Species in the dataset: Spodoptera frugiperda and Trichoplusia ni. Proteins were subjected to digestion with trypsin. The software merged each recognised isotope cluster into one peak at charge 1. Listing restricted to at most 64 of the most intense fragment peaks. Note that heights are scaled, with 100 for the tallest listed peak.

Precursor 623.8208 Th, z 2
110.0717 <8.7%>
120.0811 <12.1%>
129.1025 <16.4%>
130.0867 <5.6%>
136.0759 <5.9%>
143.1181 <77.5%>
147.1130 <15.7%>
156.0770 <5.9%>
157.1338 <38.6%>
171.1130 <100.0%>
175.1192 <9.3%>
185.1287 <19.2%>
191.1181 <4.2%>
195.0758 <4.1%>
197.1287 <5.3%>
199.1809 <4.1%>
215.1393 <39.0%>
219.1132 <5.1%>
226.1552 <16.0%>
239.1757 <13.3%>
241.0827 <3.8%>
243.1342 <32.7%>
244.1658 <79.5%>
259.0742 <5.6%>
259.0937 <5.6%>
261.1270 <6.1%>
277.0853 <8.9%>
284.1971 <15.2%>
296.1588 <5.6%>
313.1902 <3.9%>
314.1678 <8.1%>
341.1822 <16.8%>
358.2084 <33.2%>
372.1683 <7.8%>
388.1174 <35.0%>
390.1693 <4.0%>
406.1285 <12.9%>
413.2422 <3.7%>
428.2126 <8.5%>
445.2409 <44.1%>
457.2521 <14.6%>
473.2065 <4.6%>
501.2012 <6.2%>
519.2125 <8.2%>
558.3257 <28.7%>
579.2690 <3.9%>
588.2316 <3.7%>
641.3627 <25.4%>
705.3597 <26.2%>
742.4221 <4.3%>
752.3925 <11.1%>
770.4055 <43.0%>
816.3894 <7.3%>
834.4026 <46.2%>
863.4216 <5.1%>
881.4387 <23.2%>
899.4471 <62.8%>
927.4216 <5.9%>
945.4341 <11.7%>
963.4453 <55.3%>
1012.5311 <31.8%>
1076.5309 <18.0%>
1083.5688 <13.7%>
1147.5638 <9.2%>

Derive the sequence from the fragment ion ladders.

The precursor ion (m/z 623.8208, charge 2+) has a neutral mass of 1245.627 Da.

Reading from the C-terminal end, the y series starts at water plus a proton (19.018):
y1 147.1130: +128.0952 = K
y2 244.1658: +97.0528 = P
y3 358.2084: +114.0426 = N
y4 445.2409: +87.0325 = S
y5 558.3257: +113.0848 = L/I
y6 705.3597: +147.0340 = M(+15.99)
y7 834.4026: +129.0429 = E
y8 963.4453: +129.0427 = E
y9 1076.5309: +113.0856 = L/I
y10 1147.5638: +71.0329 = A
What remains between the final y ion and the whole peptide (MH+)? 99.07 = V

Reading the b ions from the N-terminus, with a proton (1.007) as the start:
b2 171.1130: +170.1057 = a mass that would fit A + V, or G + L/I
b3 284.1971: +113.0841 = L/I
b4 413.2422: +129.0451 = E

matched_peptide = VAIEEM[+15.9949]LSNPK; calculated_mass = 1245.627 Da. These steps cannot tell L from I.

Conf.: firm, 99%
Labelled peaks: 129.1025 -> y1-H2O; 130.0867 -> y1-NH3; 143.1181 -> a2; 147.1130 -> y1; 157.1338 -> internal-AI-CO; 171.1130 -> b2; 185.1287 -> internal-AI; 215.1393 -> internal-IE-CO; 226.1552 -> y2-H2O; 241.0827 -> internal-EE-H2O; 243.1342 -> internal-IE; 244.1658 -> y2; 259.0742 -> internal-EM[+15.9949]-H2O; 259.0937 -> internal-EE; 261.1270 -> internal-M[+15.9949]L; 277.0853 -> internal-EM[+15.9949]; 284.1971 -> b3; 341.1822 -> y3-NH3; 358.2084 -> y3; 388.1174 -> internal-EEM[+15.9949]-H2O; 390.1693 -> internal-EM[+15.9949]L; 406.1285 -> internal-EEM[+15.9949]; 413.2422 -> b4; 428.2126 -> y4-NH3; 445.2409 -> y4; 519.2125 -> internal-IEEM[+15.9949]; 558.3257 -> y5; 641.3627 -> y6-CH4SO; 705.3597 -> y6; 770.4055 -> y7-CH4SO; 816.3894 -> y7-H2O; 834.4026 -> y7; 899.4471 -> y8-CH4SO; 945.4341 -> y8-H2O; 963.4453 -> y8; 1012.5311 -> y9-CH4SO; 1076.5309 -> y9; 1083.5688 -> y10-CH4SO; 1147.5638 -> y10